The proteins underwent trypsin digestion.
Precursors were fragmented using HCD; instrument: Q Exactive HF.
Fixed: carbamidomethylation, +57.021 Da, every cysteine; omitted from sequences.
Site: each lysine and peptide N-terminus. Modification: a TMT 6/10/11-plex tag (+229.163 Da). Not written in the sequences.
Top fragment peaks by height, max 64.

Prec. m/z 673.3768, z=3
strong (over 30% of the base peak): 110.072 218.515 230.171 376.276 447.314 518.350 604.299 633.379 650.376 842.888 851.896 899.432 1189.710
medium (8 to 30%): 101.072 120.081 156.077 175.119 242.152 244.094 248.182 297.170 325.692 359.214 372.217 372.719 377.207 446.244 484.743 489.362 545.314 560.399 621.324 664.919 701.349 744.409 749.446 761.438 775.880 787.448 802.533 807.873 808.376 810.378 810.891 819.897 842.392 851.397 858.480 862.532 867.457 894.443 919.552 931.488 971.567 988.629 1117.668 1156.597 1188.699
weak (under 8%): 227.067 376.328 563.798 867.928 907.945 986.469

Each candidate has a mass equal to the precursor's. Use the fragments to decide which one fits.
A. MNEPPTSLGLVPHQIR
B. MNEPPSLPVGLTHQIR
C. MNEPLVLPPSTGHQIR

Chosen: A (MNEPPTSLGLVPHQIR). Counting the matched b and y ions gives 9 for A, 3 for B and 3 for C.

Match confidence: very high
Peak labels: 175.12 [y1+ +R], 650.38 [y5+], 325.69 [y5++], 749.45 [y6+ +V], 862.53 [y7+ +L], 919.55 [y8+ +G], 604.30 [b3+ +MNE], 701.35 [b4+ +P], 1156.60 [b9+], 101.07 [imm. Q], 110.07 [imm. H], 230.17 [intact tag]